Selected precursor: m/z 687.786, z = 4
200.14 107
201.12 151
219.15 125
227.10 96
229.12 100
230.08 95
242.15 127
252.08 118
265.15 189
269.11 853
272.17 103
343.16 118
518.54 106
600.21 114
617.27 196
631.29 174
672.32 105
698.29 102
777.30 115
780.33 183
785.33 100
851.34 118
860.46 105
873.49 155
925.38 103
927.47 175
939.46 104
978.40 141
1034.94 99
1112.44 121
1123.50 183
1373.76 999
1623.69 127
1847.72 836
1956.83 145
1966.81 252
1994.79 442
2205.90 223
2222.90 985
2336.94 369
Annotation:
201.12 → int LD-CO
229.12 → int LD
230.08 → int DN
265.15 → y2
269.11 → b2
343.16 → int LDN
518.54 → b13+++
600.21 → b5
617.27 → y14+++
777.30 → b13++
1847.72 → b15
1994.79 → b16
2205.90 → b18-NH3
2222.90 → b18
2336.94 → b19
Peptide matches:
1) MHSEDSPDHHDHQFFFLDNM[+15.9949]VF (confidence 0.85)
PTMs: oxidation on M20 | Theoretical neutral mass: 2747.1169 Da | Intensity explained: 54% | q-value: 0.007 | Precursor neutral mass: 2747.115 Da | Cleavage: one end was not made by the enzyme | Order taken from the database: M1-H2, S3-D5, S6-D8, H9-Q13, L17-D18, V21-F22

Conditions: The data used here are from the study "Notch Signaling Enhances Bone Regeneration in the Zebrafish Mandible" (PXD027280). The specimen is from Danio rerio. Recorded for this sample: material: regenerating mandible tissue. Peptides were generated by digestion with trypsin. Spectra from Q Exactive HF. Note that fragments of known charge are reported as if singly charged.